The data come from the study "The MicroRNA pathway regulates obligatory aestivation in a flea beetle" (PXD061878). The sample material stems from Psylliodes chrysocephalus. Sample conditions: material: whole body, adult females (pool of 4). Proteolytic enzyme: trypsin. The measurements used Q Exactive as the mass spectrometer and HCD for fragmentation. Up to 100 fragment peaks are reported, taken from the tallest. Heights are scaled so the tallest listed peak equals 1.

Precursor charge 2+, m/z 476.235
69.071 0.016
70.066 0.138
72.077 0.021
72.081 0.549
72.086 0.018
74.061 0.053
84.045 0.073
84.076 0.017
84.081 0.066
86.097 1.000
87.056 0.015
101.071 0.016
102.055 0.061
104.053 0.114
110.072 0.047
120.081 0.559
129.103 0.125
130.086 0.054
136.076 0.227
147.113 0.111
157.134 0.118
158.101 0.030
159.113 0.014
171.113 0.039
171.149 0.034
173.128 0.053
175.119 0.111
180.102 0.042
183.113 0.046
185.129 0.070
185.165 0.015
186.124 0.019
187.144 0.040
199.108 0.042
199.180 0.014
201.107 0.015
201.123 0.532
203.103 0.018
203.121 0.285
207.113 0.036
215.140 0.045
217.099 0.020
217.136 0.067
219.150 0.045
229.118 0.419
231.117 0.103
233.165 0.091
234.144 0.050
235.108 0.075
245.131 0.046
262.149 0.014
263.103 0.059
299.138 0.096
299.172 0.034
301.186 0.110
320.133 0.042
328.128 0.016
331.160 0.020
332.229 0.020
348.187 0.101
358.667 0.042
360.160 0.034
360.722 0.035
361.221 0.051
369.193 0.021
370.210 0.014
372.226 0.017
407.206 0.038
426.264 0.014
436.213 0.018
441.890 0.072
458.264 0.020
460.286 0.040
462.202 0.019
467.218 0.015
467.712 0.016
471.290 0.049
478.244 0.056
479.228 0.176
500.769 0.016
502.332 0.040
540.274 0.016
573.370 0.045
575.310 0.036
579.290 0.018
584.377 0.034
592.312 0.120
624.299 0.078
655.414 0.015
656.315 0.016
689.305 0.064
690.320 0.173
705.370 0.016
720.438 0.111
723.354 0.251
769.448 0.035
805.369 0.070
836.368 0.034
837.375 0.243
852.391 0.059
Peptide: VEMIMNSK
Conf.: very strong
Chemical formula: C39H70N10O13S2; Bond coverage: 7 of 7; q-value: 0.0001; Stretches of unproven order: none
What each peak is:
y1 147.113
y2 234.144
y3 348.187
y4 479.228
y5 592.312
y6 723.354
y7 852.391
b2 229.118
b3 360.160
y1-18 129.103
y1-17 130.086
y3-17 331.160
y4-17 462.202
a2 201.123
internal MI-28 217.136
internal MI 245.131
imm(V) 72.081
imm(E-18) 84.045
imm(K-17) 84.081
imm(L/I) 86.097
imm(N) 87.056
imm(E) 102.055
imm(M) 104.053